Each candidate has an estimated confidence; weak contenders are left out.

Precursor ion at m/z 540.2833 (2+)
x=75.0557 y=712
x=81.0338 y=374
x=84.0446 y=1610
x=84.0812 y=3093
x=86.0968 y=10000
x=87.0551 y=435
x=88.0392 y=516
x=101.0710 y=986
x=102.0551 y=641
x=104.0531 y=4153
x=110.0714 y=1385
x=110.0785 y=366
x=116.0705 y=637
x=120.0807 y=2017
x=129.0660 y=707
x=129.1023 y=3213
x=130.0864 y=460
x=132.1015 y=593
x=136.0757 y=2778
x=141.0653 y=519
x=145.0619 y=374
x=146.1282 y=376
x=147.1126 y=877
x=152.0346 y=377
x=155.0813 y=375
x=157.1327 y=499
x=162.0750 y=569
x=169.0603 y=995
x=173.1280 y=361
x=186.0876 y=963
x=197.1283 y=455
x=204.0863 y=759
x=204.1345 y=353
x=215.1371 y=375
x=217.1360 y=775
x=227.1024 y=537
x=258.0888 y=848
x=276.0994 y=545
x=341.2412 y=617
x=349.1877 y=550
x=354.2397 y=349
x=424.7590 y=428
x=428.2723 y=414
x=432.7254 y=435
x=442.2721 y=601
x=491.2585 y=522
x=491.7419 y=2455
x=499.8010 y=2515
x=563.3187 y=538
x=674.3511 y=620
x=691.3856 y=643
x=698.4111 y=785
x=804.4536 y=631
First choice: GSMIQTLAMK, probability 0.99
Formula: C45H82N12O14S2
Theoretical neutral mass: 1078.5515 Da
Error: +0.5 ppm
Backbone bonds with an ion: 6 of 9
Protein: Histone-lysine N-methyltransferase ASH1L (ASH1L, Q9NR48)
Taxon: Homo sapiens
Order not fixed by the main ion series: G1-S2, T6-L7, A8-M9
Assignments:
x=75.0557 y=712 = ?
x=81.0338 y=374 = ?
x=84.0446 y=1610 = imm Q-NH3
x=84.0812 y=3093 = imm K-NH3
x=86.0968 y=10000 = imm L/I
x=87.0551 y=435 = ?
x=88.0392 y=516 = ?
x=101.0710 y=986 = imm Q
x=102.0551 y=641 = ?
x=104.0531 y=4153 = imm M
x=110.0714 y=1385 = ?
x=110.0785 y=366 = ?
x=116.0705 y=637 = ?
x=120.0807 y=2017 = ?
x=129.0660 y=707 = ?
x=129.1023 y=3213 = y1-H2O
x=130.0864 y=460 = y1-NH3
x=132.1015 y=593 = ?
x=136.0757 y=2778 = ?
x=141.0653 y=519 = ?
x=145.0619 y=374 = b2
x=146.1282 y=376 = ?
x=147.1126 y=877 = y1
x=152.0346 y=377 = ?
x=155.0813 y=375 = ?
x=157.1327 y=499 = ?
x=162.0750 y=569 = ?
x=169.0603 y=995 = ?
x=173.1280 y=361 = ?
x=186.0876 y=963 = ?
x=197.1283 y=455 = ?
x=204.0863 y=759 = ?
x=204.1345 y=353 = ?
x=215.1371 y=375 = ?
x=217.1360 y=775 = ?
x=227.1024 y=537 = ?
x=258.0888 y=848 = b3-H2O
x=276.0994 y=545 = b3
x=341.2412 y=617 = ?
x=349.1877 y=550 = y3
x=354.2397 y=349 = ?
x=424.7590 y=428 = ?
x=428.2723 y=414 = ?
x=432.7254 y=435 = ?
x=442.2721 y=601 = ?
x=491.2585 y=522 = ?
x=491.7419 y=2455 = ?
x=499.8010 y=2515 = ?
x=563.3187 y=538 = y5
x=674.3511 y=620 = y6-NH3
x=691.3856 y=643 = y6
x=698.4111 y=785 = ?
x=804.4536 y=631 = y7

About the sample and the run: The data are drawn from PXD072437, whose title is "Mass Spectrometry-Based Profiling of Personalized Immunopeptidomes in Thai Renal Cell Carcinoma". Biological source: Homo sapiens. Experimental condition: material: kidney tumour tissue; clinical group: renal cell carcinoma; extract: HLA class I immunopeptides (W6/32 immunoprecipitation); fraction: 4. No enzymatic digestion preceded the measurement of these peptides. Acquired on Q Exactive HF.